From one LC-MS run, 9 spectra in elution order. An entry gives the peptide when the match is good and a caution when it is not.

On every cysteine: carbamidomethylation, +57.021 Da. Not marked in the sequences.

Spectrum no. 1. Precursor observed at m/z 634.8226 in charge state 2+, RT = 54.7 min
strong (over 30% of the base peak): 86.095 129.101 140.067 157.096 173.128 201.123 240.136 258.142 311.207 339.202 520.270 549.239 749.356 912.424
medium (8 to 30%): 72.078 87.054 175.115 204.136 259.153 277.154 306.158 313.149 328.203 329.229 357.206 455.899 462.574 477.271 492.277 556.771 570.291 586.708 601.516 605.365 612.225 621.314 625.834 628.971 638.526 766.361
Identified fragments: 175.115 (y1 +R); 306.158 (y2 +M); 549.239 (y4 +QD); 749.356 (y6 +LS); 912.424 (y7 +Y); 556.771 (y9 2+ +TV); 157.096 (b2 +GV); 258.142 (b3 +T); 357.206 (b4 +V); 520.270 (b5 +Y); 240.136 (b3-H2O); 339.202 (b4-H2O); 129.101 (a2); 492.277 (a5); 173.128 (int VT-CO); 201.123 (int VT); 277.154 (int YL); 477.271 (int TVYL); 72.078 (Imm-V); 86.095 (Imm-L/I)
Hits: {"GVTVYLSQDMR": "high, 99%"}
PTMs: none
Cleavages seen: 7 of 10
Peptide ends: one end was not made by the enzyme

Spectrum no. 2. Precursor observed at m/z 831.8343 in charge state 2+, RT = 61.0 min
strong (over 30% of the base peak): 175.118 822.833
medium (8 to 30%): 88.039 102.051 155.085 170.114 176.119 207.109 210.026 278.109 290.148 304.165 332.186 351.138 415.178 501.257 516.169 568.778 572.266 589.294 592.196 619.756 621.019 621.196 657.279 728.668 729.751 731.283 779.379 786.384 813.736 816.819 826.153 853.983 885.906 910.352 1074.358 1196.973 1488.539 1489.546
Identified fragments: no ion series assigned
Hits: unassigned

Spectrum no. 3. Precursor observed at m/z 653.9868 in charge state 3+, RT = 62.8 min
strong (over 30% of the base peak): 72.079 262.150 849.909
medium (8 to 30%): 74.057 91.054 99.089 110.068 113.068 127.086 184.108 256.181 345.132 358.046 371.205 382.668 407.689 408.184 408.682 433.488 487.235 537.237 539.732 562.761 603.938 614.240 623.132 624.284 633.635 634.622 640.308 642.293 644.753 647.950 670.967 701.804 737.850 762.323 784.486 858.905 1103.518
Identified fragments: no ion series assigned
Hits: unidentified

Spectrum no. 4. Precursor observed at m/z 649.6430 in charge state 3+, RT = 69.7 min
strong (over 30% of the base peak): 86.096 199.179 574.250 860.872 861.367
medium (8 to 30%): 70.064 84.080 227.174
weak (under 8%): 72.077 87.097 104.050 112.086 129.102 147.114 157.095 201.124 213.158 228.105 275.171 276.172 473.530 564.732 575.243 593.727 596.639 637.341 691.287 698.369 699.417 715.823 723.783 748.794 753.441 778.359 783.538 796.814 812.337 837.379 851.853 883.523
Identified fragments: 147.114 (y1 +K); 275.171 (y2 +Q); 691.287 (y10 2+); 812.337 (y12 2+ +EL); 860.872 (y13 2+ +P); 574.250 (y13 3+); 227.174 (b2 +LL); 129.102 (y1-H2O); 851.853 (y13-H2O 2+); 199.179 (a2); 70.064 (Imm-P); 84.080 (Imm-K-NH3); 86.096 (Imm-L/I); 861.367 (y13 2+ M+1)
Hits: {"LLPELYENQEYIEQK, carrying a calcium ion in place of two protons (+37.947 Da) at an undetermined site": "low, 40%", "something else": "low, 60%"}

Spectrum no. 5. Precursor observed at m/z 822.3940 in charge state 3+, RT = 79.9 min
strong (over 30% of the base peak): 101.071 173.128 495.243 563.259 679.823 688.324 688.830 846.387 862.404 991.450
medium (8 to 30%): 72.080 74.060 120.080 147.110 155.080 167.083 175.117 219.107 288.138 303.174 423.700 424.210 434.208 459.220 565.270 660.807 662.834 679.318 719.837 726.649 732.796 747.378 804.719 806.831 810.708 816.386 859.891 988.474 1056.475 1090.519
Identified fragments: 175.117 (y1 +R); 303.174 (y2 +Q); 563.259 (y4 +EM); 747.378 (y6 +AL); 862.404 (y7 +D); 991.450 (y8 +E); 1090.519 (y9 +V); 688.830 (y12 2+ +GQT); 846.387 (b9); 988.474 (b11 +AA); 679.823 (y12-H2O 2+); 816.386 (precursor-H2O 3+); 288.138 (int VMG); 72.080 (Imm-V); 74.060 (Imm-T); 101.071 (Imm-Q)
Hits: {"EVMGTSAVAAATGQTVEDALEMQR": "low, 40%", "something else": "low, 60%"}

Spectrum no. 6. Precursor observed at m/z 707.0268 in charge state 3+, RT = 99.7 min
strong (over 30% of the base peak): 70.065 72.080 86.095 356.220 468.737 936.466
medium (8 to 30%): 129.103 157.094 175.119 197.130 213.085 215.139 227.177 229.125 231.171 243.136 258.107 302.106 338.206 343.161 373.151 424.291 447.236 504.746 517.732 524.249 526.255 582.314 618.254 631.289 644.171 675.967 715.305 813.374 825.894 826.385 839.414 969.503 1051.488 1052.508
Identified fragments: 175.119 (y1 +R); 839.414 (y6); 936.466 (y7 +P); 468.737 (y7 2+); 1051.488 (y8 +D); 526.255 (y8 2+); 825.894 (y14 2+); 243.136 (b2 +EL); 356.220 (b3 +L); 969.503 (b9); 517.732 (y8-NH3 2+); 631.289 (y11-NH3 2+); 338.206 (b3-H2O); 215.139 (a2); 213.085 (int DP); 227.177 (int LL); 258.107 (int DAA); 343.161 (int AGVD); 373.151 (int WDA); 70.065 (Imm-P); 72.080 (Imm-V); 86.095 (Imm-L/I)
Hits: {"ELLIWDAAGVDPSGK(+43.01)WYR": "very low, 35%", "something else": "medium, 65%"}

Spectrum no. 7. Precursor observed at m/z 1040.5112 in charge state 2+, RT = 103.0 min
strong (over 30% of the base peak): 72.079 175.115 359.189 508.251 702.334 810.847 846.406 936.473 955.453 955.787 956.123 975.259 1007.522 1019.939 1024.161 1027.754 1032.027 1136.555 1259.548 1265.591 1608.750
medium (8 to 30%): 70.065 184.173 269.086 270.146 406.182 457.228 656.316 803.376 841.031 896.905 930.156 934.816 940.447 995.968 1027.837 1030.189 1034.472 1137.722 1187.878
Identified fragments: 508.251 (y4); 936.473 (y8); 1007.522 (y9 +A); 1136.555 (y10 +E); 1265.591 (y11 +E); 1608.750 (y14 +S(+27.99)DL); 940.447 (y17 2+ +SAL); 359.189 (b4); 702.334 (b7 +LS(+27.99)D); 1259.548 (b12); 270.146 (b3-H2O); 457.228 (int LS(+27.99)DL)
Hits: {"LSSALS(+27.99)DLEEADSLIGFER": "fairly high, 85%", "something else": "very low, 15%"}
PTMs: formylation on S6
Cleavages seen: 10 of 18
Taxon: Haloferax mediterranei

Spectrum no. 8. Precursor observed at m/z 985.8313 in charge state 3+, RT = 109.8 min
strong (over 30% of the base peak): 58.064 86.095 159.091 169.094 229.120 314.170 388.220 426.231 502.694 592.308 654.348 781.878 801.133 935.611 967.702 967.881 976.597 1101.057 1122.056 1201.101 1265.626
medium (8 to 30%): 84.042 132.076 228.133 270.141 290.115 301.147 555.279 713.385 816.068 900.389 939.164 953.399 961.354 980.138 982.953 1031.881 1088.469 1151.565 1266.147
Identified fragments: 388.220 (y4); 713.385 (y7 +PLD); 1101.057 (y21 2+); 1151.565 (y22 2+ +T); 1201.101 (y23 2+ +V); 1265.626 (y24 2+ +E); 169.094 (b2 +AP); 270.141 (b3 +T); 426.231 (b5 +GV); 555.279 (b6 +E); 654.348 (b7 +V); 980.138 (precursor-NH3 3+); 314.170 (int IAE); 86.095 (Imm-L/I)
Hits: {"APTGVEVTPESLDVIAEAEAQLPLDPSGK, carrying a sodium ion in place of a proton (+21.982 Da) at an undetermined site": "low, 40%", "something else": "low, 60%"}

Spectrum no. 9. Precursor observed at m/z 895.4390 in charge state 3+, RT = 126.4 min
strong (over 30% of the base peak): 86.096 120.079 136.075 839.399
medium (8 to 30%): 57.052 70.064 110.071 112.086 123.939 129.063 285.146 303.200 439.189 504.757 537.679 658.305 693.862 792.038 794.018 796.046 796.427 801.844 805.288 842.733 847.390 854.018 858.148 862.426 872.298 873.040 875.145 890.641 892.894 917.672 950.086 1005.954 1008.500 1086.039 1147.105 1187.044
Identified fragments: no ion series assigned
Hits: none found

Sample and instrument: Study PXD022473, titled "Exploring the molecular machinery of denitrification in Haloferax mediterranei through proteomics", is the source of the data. Biological source: Haloferax mediterranei ATCC 33500. Recorded for this sample: strain: R-4 (ATCC 33500); material: membrane fraction (detergent micelles); genotype: wild type; treatment: anaerobic with 50 mM nitrate (denitrifying); time: 6 days anaerobic incubation; medium: 20% salt water with 0.5% yeast extract; extract: Triton X-100 solubilised membrane proteins; method: reversed-phase peptide LC, positive ESI QTOF, Auto MS/MS. Digestion of the proteins employed trypsin. Fragmentation was carried out by CID.